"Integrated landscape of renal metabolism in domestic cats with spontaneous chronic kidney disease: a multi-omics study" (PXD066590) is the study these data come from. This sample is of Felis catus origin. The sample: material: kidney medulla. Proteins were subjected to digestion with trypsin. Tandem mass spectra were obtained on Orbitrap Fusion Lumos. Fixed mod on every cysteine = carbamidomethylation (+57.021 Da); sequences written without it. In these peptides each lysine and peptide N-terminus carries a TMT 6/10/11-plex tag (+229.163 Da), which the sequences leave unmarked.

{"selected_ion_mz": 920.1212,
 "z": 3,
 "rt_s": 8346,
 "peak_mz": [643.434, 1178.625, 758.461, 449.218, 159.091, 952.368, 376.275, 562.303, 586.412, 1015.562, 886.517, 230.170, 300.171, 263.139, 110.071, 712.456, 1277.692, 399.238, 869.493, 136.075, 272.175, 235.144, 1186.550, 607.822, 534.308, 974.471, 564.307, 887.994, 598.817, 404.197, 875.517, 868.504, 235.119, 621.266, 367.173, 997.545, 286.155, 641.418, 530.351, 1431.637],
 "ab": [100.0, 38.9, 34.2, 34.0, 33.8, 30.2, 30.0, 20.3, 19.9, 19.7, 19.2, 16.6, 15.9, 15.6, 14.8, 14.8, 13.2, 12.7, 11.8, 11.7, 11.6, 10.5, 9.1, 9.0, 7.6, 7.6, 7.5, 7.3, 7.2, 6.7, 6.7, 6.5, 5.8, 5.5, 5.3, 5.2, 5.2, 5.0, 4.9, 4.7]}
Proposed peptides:
1. ANIIAYHDSIMNPDYNVEFFR - 0.90
PTMs: only the fixed ones
Formula: C123[13C]4H185N30[15N]O36S
Theoretical neutral mass: 2757.3424 Da
Mass error: -0.2 ppm
Share of listed intensity explained: 18%
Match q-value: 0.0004
From protein: SUMO-activating enzyme subunit 2 (UBA2, A0ABI7XL37)
Organism: Felis catus
Observed mass: 2757.342 Da
Order not fixed by the main ion series: A1-I4, H7-D8, M11-N12, P13-D14, Y15-R21
Fragment matches: 974.471 -> y7; 1186.550 -> y9; 1431.637 -> y11; 641.418 -> b4; 712.456 -> b5; 875.517 -> b6; 564.307 -> b8++; 607.822 -> b9++; 598.817 -> b9-H2O++; 110.071 -> immonium H; 136.075 -> immonium Y; 230.170 -> cleaved tag